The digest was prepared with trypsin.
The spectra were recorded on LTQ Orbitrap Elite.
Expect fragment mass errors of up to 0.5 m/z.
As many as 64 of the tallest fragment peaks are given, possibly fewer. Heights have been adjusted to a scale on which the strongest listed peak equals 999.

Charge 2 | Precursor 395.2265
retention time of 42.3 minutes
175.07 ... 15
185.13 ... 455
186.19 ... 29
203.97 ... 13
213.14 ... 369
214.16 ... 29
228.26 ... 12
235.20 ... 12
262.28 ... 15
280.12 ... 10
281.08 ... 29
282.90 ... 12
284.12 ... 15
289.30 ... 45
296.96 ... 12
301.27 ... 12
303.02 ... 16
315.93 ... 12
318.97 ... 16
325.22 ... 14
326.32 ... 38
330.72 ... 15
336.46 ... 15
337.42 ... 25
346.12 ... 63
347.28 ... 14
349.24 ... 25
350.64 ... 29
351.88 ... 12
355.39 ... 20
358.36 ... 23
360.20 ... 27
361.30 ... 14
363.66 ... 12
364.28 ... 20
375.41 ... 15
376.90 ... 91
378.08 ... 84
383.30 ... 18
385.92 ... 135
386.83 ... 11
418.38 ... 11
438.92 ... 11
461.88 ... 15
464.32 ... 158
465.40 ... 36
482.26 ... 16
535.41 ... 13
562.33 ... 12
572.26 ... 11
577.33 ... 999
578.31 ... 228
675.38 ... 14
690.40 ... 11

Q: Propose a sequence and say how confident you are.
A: VIIDSSR (99%)

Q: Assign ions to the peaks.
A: 185.13 -> a2, 213.14 -> b2, 289.30 -> y5++, 326.32 -> b3, 349.24 -> y3, 385.92 -> prec-H2O++, 464.32 -> y4, 465.40 -> y4 M+1, 577.33 -> y5, 578.31 -> y5 M+1

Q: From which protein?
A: Cortactin-binding protein 2 (CTTNBP2, Q8WZ74), residues 565 to 571.

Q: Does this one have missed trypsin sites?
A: Count: 0.

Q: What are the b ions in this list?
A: b2 and b3.

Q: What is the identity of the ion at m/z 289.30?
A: That peak, m/z 289.30, is y5++: the last 5 residues (IDSSR), charge 2+.